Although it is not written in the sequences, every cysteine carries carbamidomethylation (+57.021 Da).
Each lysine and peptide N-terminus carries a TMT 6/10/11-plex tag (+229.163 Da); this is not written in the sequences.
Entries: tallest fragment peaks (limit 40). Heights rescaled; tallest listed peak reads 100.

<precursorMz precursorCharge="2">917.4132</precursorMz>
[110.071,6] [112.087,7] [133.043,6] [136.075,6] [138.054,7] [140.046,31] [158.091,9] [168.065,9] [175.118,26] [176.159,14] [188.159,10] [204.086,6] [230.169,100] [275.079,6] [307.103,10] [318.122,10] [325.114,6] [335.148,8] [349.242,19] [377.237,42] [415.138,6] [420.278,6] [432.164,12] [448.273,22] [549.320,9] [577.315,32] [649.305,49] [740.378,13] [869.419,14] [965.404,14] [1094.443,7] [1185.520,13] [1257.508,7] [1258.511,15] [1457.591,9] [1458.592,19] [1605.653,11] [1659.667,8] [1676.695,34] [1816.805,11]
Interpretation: FAEYEGGSDTVNCR, probability 99%
Elemental formula: C74[13C]4H117N20[15N]O28S; Theoretical neutral mass: 1832.8202 Da; Bonds covered: 8 of 13; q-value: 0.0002; Protein: Nuclear pore complex protein Nup88 (NEMVEDRAFT_v1g110975, A7SAH3); Position in protein: 117-130; Neutral mass: 1832.812 Da; Stretches of unproven order: G6-D9, T10-N12
Peak labels:
112.087  R-NH3 immonium
133.043  C(cam) immonium
136.075  Y immonium
158.091  y1-NH3
175.118  y1
230.169  whole tag
275.079  int. NC
318.122  y2-NH3
335.148  y2
349.242  a1
377.237  b1
420.278  a2
432.164  y3-NH3
448.273  b2
549.320  a3
577.315  b3
649.305  y5
740.378  b4
869.419  b5
965.404  y9
1094.443  y10
1185.520  b9
1257.508  y11
1457.591  y13

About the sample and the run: The origin of the sample is Nematostella vectensis. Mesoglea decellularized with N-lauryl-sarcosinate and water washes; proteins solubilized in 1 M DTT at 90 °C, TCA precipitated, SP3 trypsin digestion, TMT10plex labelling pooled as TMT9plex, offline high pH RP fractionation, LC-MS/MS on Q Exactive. Conditions of this sample: material: decellularized mesoglea (extracellular matrix). Enzyme used for proteolysis: trypsin. Recorded on Q Exactive.